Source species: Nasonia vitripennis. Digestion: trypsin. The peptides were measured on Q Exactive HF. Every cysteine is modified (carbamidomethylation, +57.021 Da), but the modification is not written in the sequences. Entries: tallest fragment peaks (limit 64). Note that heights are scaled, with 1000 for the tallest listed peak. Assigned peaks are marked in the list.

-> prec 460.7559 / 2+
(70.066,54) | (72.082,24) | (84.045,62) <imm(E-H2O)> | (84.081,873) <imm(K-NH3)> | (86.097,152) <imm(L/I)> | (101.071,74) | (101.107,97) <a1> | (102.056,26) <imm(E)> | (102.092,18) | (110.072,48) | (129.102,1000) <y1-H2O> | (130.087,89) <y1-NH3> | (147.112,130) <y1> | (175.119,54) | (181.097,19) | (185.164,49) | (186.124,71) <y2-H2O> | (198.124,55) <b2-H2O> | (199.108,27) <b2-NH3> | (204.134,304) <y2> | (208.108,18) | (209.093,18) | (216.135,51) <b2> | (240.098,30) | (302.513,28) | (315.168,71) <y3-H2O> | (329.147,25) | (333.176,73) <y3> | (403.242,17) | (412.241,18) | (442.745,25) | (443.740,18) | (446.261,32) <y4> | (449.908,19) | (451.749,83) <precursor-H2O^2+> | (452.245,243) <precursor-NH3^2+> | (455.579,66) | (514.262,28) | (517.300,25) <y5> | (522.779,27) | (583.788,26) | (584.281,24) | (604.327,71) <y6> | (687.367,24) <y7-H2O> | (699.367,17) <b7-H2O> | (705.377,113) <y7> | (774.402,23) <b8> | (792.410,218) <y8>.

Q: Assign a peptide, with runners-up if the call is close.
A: KSTSALEGK
Chance of being right: 99%
Close rivals: none in contention

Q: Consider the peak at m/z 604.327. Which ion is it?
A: m/z 604.327 corresponds to y6, i.e. the last 6 residues (SALEGK), charge 1+.